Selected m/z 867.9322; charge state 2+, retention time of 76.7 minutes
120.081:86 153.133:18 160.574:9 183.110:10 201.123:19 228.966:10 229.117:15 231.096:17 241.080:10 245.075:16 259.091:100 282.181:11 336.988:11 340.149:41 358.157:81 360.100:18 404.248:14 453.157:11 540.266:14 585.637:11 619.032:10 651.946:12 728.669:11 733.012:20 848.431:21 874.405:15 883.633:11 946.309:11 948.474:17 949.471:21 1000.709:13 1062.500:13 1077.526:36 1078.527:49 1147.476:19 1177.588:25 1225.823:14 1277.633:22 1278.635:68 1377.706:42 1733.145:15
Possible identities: {"EEVVTVETWQ(+0.98)EGSLK": "90%"}
Modifications: deamidation on Q10
Molecular formula: C76H119N17O29
Precursor mass error: +8.0 ppm
Share of listed intensity explained: 51%
Precursor neutral mass: 1733.850 Da
Assigned peaks: b(2) (259.091), b(3) (358.157), y(11) (1278.635), y(9) (1078.527), y(12) (1377.706), b(3)-H2O (340.149), y(10) (1177.588), y(7) (848.431), y(8) (949.471), a(2) (231.096), y(4) (404.248), b(5)-H2O (540.266), b(2)-H2O (241.080)

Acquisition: In terms of species, the sample is from Homo sapiens. Sample details: strain: HCA2-hTert; material: primary fibroblasts; genotype: ATG7 knockout; treatment: heavy SILAC labeling (13C6 Arg, 13C6 Lys); time: 4 days of labeling; medium: SILAC MEM with 15% dialyzed FBS; setting: confluent quiescent culture. Enzymatic digestion was performed using trypsin. Peptides were fragmented with HCD.